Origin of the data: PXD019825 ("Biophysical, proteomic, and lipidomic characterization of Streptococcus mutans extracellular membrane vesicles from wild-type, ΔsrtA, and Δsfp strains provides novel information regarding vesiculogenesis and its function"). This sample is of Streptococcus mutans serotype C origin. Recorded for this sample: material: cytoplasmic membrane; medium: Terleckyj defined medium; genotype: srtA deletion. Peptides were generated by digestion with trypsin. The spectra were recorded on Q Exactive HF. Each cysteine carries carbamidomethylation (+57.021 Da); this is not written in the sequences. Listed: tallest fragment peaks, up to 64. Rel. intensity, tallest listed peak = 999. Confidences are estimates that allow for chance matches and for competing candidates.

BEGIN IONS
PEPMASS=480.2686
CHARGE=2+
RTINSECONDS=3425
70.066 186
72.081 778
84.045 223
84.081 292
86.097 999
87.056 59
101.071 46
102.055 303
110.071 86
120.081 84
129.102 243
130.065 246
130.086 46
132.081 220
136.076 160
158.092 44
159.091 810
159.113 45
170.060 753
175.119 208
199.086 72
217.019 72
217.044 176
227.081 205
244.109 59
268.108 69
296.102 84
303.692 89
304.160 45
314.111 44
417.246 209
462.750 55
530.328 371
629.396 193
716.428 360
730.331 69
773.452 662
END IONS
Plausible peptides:
* WGSVLLER (confident)
Modified residues: none; Elemental formula: C44H70N12O12; Precursor mass error: -1.0 ppm; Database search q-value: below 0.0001; Observed mass: 958.523 Da
Assigned peaks: imm. V at 72.081, imm. E-H2O at 84.045, imm. L/I at 86.097, imm. E at 102.055, y1-NH3 at 158.092, imm. W at 159.091, y1 at 175.119, b2 at 244.109, y2 at 304.160, y3 at 417.246, y4 at 530.328, y5 at 629.396, y6 at 716.428, y7 at 773.452